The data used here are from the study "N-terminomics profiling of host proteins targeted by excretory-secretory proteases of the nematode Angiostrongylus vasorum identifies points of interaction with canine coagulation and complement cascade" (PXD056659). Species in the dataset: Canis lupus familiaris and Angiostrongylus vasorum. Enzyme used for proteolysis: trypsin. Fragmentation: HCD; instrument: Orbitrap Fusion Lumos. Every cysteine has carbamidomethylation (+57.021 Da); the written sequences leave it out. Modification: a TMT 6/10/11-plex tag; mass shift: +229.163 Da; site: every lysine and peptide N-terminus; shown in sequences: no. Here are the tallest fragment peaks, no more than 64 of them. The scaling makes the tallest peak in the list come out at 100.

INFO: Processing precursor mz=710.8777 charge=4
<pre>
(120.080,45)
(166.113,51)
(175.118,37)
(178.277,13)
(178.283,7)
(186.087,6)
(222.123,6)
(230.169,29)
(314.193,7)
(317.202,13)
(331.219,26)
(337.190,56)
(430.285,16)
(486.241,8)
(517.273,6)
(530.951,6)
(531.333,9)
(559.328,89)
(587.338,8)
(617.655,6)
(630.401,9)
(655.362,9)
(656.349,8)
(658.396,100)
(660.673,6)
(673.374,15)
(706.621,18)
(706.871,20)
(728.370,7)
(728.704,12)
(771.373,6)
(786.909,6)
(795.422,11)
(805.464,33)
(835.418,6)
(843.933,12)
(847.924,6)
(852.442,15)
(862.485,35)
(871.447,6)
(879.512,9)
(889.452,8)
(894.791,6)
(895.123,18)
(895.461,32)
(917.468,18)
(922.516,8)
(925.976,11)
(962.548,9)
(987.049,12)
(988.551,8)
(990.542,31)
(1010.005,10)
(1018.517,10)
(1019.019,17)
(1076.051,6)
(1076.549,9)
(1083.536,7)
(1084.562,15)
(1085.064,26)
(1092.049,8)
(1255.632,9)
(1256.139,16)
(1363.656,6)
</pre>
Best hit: SIEVFGQFNGQKCVDAVGDRR
Confidence: almost certain, 99%
Formula: C117[13C]8H200N34[15N]2O37S | Precursor error: +0.4 ppm | Bonds covered: 12 of 20 | Order taken from the database: G10-D15, A16-D19
Peak identities: {"immonium F": 120.080, "y2++": 166.113, "y1+": 175.118, "GQ internal": 186.087, "intact tag": 230.169, "y2-NH3+": 314.193, "b1+": 317.202, "y2+": 331.219, "y6++": 337.190, "b2+": 430.285, "y4-NH3+": 486.241, "a3+": 531.333, "b3+": 559.328, "y14+++": 617.655, "a4+": 630.401, "y6-H2O+": 655.362, "y6-NH3+": 656.349, "b4+": 658.396, "y6+": 673.374, "precursor-NH3++++": 706.621, "precursor-NH3++++ isotope": 706.871, "y17+++": 728.370, "y17+++ isotope": 728.704, "y7-NH3+": 771.373, "y12-NH3++": 786.909, "y12++": 795.422, "b5+": 805.464, "y13-NH3++": 843.933, "y13++": 852.442, "b6+": 862.485, "y14-NH3++": 917.468, "y14++": 925.976, "a7+": 962.548, "b7+": 990.542, "y16-NH3++": 1010.005, "y16++": 1018.517, "y16++ isotope": 1019.019, "b15-NH3++": 1076.051, "b15-NH3++ isotope": 1076.549, "y17-NH3++": 1083.536, "b15++": 1084.562, "b15++ isotope": 1085.064, "y17++": 1092.049, "b19++": 1255.632, "b19++ isotope": 1256.139}